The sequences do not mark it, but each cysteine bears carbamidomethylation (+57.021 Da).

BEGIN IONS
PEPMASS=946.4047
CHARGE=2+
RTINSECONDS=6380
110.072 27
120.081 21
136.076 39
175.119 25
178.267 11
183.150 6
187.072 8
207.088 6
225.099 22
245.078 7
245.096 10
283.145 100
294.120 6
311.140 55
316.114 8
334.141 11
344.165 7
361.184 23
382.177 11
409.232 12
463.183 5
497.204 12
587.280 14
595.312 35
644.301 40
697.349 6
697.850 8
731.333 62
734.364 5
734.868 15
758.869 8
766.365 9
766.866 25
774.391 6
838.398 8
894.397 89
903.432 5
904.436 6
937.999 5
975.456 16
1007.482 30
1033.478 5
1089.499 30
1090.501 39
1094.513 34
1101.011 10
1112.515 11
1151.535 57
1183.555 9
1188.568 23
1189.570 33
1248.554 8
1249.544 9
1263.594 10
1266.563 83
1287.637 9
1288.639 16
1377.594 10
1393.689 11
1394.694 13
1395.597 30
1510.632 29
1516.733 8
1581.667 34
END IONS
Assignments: y1 +R 175.119, y3 +GE 361.184, y5 +PE 587.280, y6 +G 644.301, y7 +S 731.333, y8 +Y 894.397, y9 +I 1007.482, y10 +S 1094.513, y11 +G 1151.535, y12 +N(+0.98) 1266.563, y13 +E 1395.597, y14 +D 1510.632, y15 +A 1581.667, b2 +YF 311.140, b3 +A 382.177, b4 +D 497.204, y12-H2O 1248.554, y12-NH3 1249.544, y13-H2O 1377.594, a2 283.145, int AD 187.072, int DE 245.078, int ADE 316.114, int FAD 334.141, int FADE 463.183, F immonium 120.081, Y immonium 136.076
Top hit: YFADEN(+0.98)GSIYSGPEGER, firm
Modifications: deamidation on N6
Chemical formula: C82H114N20O32
Monoisotopic mass: 1890.7908 Da
Precursor error: +2.1 ppm
Matched intensity: 64%
Protein match: Histidinol-phosphatase (RHE_CH03573, Q2K4A7)
Location: 136-152
Taxon: Rhizobium etli
Observed mass: 1890.795 Da
Residues whose order the peaks leave open: Y1-F2, P13-E14, G15-E16

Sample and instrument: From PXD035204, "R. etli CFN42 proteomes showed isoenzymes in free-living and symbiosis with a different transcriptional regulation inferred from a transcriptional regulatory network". The sample was prepared from Rhizobium etli CFN 42. Conditions of this sample: strain: CFN42; material: free-living cells; setting: free-living culture; time: 6 h growth; medium: minimal medium with ammonium chloride and succinate. Cleaved with trypsin. Mass spectrometer: LTQ. Fragmentation method: HCD.